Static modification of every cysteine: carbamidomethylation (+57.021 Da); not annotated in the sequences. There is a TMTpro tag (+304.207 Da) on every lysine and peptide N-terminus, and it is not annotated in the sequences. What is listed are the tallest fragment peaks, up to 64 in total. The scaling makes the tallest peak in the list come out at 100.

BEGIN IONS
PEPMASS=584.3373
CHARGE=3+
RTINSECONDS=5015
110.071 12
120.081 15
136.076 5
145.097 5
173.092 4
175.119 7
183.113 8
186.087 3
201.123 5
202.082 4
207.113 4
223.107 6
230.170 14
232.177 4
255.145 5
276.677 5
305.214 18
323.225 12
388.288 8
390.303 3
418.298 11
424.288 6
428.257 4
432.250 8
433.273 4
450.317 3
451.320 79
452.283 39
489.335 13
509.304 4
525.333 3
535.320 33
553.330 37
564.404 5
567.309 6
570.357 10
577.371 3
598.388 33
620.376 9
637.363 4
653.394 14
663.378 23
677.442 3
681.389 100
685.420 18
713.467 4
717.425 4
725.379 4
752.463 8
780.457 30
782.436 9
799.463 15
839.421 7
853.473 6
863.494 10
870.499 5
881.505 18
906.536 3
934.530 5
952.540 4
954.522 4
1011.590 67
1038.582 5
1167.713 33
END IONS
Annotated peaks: 451.320 = y1, 598.388 = y2, 685.420 = y3, 799.463 = y4, 870.499 = y5, 452.283 = b1, 553.330 = b2, 681.389 = b3, 780.457 = b4, 881.505 = b5, 952.540 = b6, 782.436 = y4-NH3, 853.473 = y5-NH3, 954.522 = y6-NH3, 535.320 = b2-H2O, 663.378 = b3-H2O, 863.494 = b5-H2O, 934.530 = b6-H2O, 424.288 = a1, 525.333 = a2, 653.394 = a3, 752.463 = a4, 145.097 = int. TA-CO, 173.092 = int. TA, 183.113 = int. VT-H2O, 186.087 = int. AN, 201.123 = int. VT, 202.082 = int. NS, 120.081 = imm. F, 305.214 = whole tag
Assignment: FTQVTANSFK - very strong
Calculated mass: 1749.9911 Da
Precursor error: -0.6 ppm
Intensity explained: 65%
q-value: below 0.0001
Protein match: Collagen alpha-1(XII) chain (Col12a1, Q60847)
Organism: Mus musculus

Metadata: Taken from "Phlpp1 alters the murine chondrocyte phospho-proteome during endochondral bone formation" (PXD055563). The sample originates from Mus musculus. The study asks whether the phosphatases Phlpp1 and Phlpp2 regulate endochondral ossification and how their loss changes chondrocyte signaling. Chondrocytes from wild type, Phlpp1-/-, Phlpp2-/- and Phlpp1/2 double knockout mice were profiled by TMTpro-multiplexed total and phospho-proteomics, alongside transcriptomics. Sample conditions: material: chondrocytes; extract: total protein (unenriched); fraction: 06. Digestion was done with trypsin. The experiment used Orbitrap Fusion Lumos as its mass spectrometer.